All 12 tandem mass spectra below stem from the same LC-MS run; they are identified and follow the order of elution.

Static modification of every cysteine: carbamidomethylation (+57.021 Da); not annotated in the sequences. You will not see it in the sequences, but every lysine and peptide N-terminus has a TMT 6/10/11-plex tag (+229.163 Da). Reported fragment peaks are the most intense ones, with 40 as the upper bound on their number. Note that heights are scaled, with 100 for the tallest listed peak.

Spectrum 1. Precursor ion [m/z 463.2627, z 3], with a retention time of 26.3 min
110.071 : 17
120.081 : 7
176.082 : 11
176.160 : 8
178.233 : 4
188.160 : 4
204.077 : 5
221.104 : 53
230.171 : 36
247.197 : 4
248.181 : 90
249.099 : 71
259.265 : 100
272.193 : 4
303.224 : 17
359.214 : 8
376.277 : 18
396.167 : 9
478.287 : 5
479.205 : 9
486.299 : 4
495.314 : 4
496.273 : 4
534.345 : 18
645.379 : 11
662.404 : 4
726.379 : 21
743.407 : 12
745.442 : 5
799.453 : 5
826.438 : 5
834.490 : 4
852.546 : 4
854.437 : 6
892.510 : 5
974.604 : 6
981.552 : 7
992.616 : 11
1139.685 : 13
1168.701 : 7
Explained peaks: 376.28 y1 +K, 534.35 y3 +AS, 662.40 y4 +Q, 745.44 y5 +T[-18.0106], 892.51 y6 +F, 359.21 b1 +E, 496.27 b2 +H, 726.38 b4 +FT[-18.0106], 854.44 b5 +Q, 645.38 y4-17, 826.44 a5, 110.07 H immonium, 120.08 F immonium, 230.17 whole tag
Matches:
  EHFT[-18.0106]QASK: highly likely, 90%

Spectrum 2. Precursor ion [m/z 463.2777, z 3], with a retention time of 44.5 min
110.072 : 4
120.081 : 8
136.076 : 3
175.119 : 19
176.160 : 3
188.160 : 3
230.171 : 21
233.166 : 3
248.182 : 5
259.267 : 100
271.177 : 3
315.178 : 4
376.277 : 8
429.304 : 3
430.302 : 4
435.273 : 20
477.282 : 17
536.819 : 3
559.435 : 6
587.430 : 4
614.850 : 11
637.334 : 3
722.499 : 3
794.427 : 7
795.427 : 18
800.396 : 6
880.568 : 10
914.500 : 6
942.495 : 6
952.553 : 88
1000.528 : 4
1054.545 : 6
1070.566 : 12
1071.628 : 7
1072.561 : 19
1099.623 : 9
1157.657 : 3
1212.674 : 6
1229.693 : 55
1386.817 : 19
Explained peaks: 175.12 y1 +R, 435.27 y3 +FI, 637.33 y5 +SD, 800.40 y6 +Y, 587.43 b1 +K, 952.55 b4 +YSD, 1099.62 b5 +F, 271.18 y2-17, 559.44 a1, 722.50 a2, 1071.63 a5, 1386.82 prec, 120.08 F immonium, 136.08 Y immonium, 230.17 whole tag
Matches:
  KYSDFIR isolated at M+1: almost certain, 98%

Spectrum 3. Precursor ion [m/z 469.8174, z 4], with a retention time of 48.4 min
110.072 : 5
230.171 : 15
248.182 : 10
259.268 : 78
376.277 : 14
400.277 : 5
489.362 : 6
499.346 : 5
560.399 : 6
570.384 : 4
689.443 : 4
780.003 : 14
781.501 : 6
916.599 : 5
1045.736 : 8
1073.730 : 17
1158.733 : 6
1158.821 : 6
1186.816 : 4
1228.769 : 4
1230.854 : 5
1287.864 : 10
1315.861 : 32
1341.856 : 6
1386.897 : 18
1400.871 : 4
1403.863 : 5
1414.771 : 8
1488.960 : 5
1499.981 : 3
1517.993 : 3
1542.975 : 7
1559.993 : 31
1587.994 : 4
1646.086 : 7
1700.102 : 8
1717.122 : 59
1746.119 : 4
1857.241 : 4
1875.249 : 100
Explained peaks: 376.28 y1 +K, 489.36 y2 +L, 560.40 y3 +A, 689.44 y4 +E, 1073.73 b3 +KKE, 1186.82 b4 +L, 1315.86 b5 +E, 1386.90 b6 +A, 1499.98 b7 +L, 1045.74 a3, 1158.82 a4, 1287.86 a5, 1875.25 prec, 230.17 whole tag
Matches:
  KKELEALK isolated at M+1: almost certain, 99%

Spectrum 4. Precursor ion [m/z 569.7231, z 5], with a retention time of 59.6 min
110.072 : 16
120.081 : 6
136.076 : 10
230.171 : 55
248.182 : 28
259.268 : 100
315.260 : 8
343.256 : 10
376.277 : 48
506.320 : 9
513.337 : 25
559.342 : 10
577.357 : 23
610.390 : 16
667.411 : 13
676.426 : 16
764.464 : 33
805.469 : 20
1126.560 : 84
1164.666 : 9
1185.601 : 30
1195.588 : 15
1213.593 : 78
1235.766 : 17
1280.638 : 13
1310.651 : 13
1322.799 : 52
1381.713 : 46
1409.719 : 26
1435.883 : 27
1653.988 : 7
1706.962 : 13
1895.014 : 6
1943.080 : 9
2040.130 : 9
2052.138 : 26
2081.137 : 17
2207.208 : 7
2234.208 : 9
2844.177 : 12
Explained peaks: 376.28 y1 +K, 513.34 y2 +H, 610.39 y3 +P, 667.41 y4 +G, 764.46 y5 +P, 1235.77 y8 +GGK, 1322.80 y9 +S, 1435.88 y10 +L, 1943.08 y15, 2040.13 y16 +P, 343.26 b1 +I, 506.32 b2 +Y, 577.36 b3 +A, 676.43 b4 +V, 805.47 b5 +E, 1126.56 b8 +PSD[+21.9819], 1213.59 b9 +S, 1310.65 b10 +P, 1409.72 b11 +V, 2081.14 b16, 559.34 b3-18, 1195.59 b9-18, 315.26 a1, 1185.60 a9, 110.07 H immonium, 136.08 Y immonium, 230.17 whole tag
Matches:
  IYAVEPSDSPVLSGGKPGPHK and a sodium ion in place of a proton (+21.982 Da), position not fixed by the fragments: highly likely, 90%

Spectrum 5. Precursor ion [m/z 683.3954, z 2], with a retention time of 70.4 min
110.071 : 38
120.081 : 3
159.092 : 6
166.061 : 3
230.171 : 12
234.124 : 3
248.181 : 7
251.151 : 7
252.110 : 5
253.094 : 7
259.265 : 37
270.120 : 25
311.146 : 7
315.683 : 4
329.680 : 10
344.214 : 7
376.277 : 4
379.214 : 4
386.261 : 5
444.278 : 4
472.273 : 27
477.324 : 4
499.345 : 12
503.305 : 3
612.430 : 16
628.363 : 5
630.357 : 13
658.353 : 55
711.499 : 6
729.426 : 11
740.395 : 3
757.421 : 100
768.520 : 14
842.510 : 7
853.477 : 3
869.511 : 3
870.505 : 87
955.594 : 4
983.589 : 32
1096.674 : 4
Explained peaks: 270.12 y2 +HN, 344.21 b1 +N, 472.27 b2 +Q, 658.35 b3 +W, 757.42 b4 +V, 870.51 b5 +I, 983.59 b6 +I, 1096.67 b7 +I, 252.11 y2-18, 253.09 y2-17, 740.40 b4-17, 853.48 b5-17, 444.28 a2, 630.36 a3, 729.43 a4, 842.51 a5, 955.59 a6, 251.15 internal IH, 110.07 H immonium, 159.09 W immonium, 230.17 whole tag
Matches:
  NQWVIIIHN: almost certain, 99%

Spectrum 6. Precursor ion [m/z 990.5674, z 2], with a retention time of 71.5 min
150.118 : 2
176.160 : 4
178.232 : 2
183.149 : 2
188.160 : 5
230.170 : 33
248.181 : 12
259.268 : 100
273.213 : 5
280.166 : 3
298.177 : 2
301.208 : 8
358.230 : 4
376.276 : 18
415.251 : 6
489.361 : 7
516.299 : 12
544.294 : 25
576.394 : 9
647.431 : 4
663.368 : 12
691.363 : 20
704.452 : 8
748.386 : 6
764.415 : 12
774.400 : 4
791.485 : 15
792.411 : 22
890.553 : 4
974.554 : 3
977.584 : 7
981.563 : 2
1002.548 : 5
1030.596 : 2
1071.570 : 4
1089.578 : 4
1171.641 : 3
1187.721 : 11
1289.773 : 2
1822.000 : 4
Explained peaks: 376.28 y1 +K, 489.36 y2 +L, 576.39 y3 +S, 647.43 y4 +A, 704.45 y5 +G, 791.49 y6 +S, 890.55 y7 +V, 977.58 y8 +S, 1187.72 y10 +PL, 301.21 b1 +A, 358.23 b2 +G, 415.25 b3 +G, 544.29 b4 +E, 691.36 b5 +F, 792.41 b6 +T, 1002.55 b8 +PL, 1089.58 b9 +S, 774.40 b6-18, 1071.57 b9-18, 273.21 a1, 516.30 a4, 663.37 a5, 764.42 a6, 974.55 a8, 280.17 internal PLS-18, 298.18 internal PLS, 230.17 whole tag
Matches:
  AGGEFTPLSVSGASLK isolated at M+1: almost certain, 99%

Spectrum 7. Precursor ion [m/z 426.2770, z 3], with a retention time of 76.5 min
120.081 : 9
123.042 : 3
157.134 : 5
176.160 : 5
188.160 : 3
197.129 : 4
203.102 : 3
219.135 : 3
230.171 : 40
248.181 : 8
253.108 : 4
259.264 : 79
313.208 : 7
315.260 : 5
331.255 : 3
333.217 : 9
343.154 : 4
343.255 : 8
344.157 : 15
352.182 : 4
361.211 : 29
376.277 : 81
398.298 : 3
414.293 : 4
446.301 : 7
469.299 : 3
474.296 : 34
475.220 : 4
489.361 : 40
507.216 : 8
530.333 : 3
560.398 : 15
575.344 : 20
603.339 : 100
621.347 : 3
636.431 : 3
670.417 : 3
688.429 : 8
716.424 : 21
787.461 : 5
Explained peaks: 376.28 y1 +K, 489.36 y2 +I, 560.40 y3 +A, 361.21 b1 +M, 474.30 b2 +L, 603.34 b3 +E, 716.42 b4 +L, 787.46 b5 +A, 333.22 a1, 446.30 a2, 575.34 a3, 688.43 a4, 230.17 whole tag
Matches:
  MLELAIK isolated at M+1: almost certain, 99%

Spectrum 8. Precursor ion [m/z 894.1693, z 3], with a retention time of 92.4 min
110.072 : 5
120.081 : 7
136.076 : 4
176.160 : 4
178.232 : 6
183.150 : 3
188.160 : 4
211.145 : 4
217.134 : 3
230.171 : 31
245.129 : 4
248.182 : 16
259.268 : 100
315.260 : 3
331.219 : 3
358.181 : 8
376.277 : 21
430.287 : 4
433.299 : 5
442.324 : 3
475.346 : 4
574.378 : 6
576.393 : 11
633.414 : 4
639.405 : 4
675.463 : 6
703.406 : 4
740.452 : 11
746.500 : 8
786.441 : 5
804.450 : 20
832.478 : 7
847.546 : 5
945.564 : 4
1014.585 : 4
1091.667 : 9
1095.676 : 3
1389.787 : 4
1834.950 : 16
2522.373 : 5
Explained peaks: 376.28 y1 +K, 433.30 y2 +G, 633.41 y4 +SI, 746.50 y5 +I, 331.22 b1 +T, 430.29 b2 +V, 1389.79 b8, 1834.95 b12, 230.17 whole tag
Matches:
  TVMNELKDCGLDVISIGK isolated at M+1: highly likely, 85%

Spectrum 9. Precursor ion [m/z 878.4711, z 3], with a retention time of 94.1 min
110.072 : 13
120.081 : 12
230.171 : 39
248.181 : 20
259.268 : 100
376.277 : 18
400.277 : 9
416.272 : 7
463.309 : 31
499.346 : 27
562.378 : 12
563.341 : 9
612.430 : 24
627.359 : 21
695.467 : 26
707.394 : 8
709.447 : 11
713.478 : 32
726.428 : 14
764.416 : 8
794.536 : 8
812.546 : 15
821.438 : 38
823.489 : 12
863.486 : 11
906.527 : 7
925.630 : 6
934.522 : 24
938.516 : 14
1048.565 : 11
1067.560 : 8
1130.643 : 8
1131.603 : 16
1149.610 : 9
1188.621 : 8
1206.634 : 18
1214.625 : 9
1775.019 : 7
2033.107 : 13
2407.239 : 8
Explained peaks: 376.28 y1 +K, 463.31 y2 +S, 562.38 y3 +V, 709.45 y4 +F, 823.49 y5 +N, 938.52 y6 +N[+0.9840], 1067.56 y7 +E, 1214.63 y8 +F, 416.27 b2 +SV, 563.34 b3 +F, 707.39 b5 +GS, 764.42 b6 +G, 821.44 b7 +G, 934.52 b8 +L, 1048.57 b9 +N, 1149.61 b10 +T, 1206.63 b11 +G, 1131.60 b10-18, 1188.62 b11-18, 906.53 a8, 120.08 F immonium, 230.17 whole tag
Matches:
  SVFGSGGLNTGIVFEN[+0.9840]NFVSK isolated at M+1: highly likely, 85%

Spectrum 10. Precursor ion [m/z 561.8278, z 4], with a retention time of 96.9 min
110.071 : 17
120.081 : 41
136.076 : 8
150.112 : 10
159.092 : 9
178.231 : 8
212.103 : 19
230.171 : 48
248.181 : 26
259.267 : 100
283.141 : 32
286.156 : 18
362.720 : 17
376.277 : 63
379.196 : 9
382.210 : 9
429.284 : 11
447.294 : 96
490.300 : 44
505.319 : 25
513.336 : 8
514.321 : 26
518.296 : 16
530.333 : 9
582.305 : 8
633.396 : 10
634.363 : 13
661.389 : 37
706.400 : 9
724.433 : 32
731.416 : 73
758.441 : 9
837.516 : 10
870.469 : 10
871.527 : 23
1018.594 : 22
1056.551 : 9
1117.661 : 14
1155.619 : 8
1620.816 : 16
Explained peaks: 376.28 y1 +K, 505.32 y2 +E, 634.36 y3 +E, 731.42 y4 +P, 514.32 b3 +VQG, 661.39 b4 +F, 758.44 b5 +P, 871.53 b6 +I, 1018.59 b7 +F, 1117.66 b8 +V, 633.40 a4, 283.14 internal PNA, 382.21 internal VPNA, 120.08 F immonium, 230.17 whole tag
Matches:
  VQGFPIFVPNALPEEK isolated at M+1: almost certain, 98%

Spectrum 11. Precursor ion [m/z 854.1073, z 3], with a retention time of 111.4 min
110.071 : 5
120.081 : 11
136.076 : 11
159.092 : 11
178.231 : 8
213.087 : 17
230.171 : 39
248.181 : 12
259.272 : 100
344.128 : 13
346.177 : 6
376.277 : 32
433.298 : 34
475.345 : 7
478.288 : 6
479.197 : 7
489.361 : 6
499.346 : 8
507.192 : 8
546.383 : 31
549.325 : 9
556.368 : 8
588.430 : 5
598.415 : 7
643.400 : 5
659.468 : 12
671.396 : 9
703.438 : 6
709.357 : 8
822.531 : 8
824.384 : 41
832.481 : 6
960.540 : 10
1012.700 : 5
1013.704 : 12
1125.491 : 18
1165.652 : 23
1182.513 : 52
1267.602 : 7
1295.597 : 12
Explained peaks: 376.28 y1 +K, 433.30 y2 +G, 546.38 y3 +L, 659.47 y4 +I, 822.53 y5 +Y, 1165.65 y8 +PDM, 478.29 b2 +TF, 549.33 b3 +A, 709.36 b4 +C, 824.38 b5 +D, 1125.49 b7 +WD, 1182.51 b8 +G, 1295.60 b9 +I, 1267.60 a9, 213.09 internal PD, 344.13 internal PDM, 507.19 internal PDMY, 120.08 F immonium, 136.08 Y immonium, 159.09 W immonium, 230.17 whole tag
Matches:
  TFACDWDGIVPDMYILGK isolated at M+1: almost certain, 99%

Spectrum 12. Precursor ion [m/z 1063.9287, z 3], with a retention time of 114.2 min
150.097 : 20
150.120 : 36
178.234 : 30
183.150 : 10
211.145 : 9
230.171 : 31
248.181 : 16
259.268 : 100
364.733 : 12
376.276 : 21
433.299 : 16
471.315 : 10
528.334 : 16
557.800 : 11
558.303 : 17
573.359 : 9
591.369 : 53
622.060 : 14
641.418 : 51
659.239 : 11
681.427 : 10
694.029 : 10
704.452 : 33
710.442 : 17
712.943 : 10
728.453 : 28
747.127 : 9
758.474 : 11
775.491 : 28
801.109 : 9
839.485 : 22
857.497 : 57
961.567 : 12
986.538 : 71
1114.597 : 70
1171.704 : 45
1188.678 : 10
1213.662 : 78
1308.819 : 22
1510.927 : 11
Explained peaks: 376.28 y1 +K, 433.30 y2 +G, 591.37 y4 +GT, 704.45 y5 +I, 775.49 y6 +A, 961.57 y7 +W, 1171.70 y9 +PI, 471.32 b3 +GLA, 528.33 b4 +G, 641.42 b5 +L, 728.45 b6 +S, 857.50 b7 +E, 986.54 b8 +E, 1114.60 b9 +Q, 1213.66 b10 +V, 573.36 y4-18, 758.47 y6-17, 710.44 b6-18, 839.49 b7-18, 183.15 internal PI-28, 211.15 internal PI, 230.17 whole tag
Matches:
  GLAGLSEEQVAASVIAYEPIWAIGTGK isolated at M+1: almost certain, 99%

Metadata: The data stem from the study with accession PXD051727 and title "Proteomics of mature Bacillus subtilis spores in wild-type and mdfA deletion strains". Source organism: Bacillus subtilis PY79. Enzyme: trypsin. Measured on Orbitrap Fusion.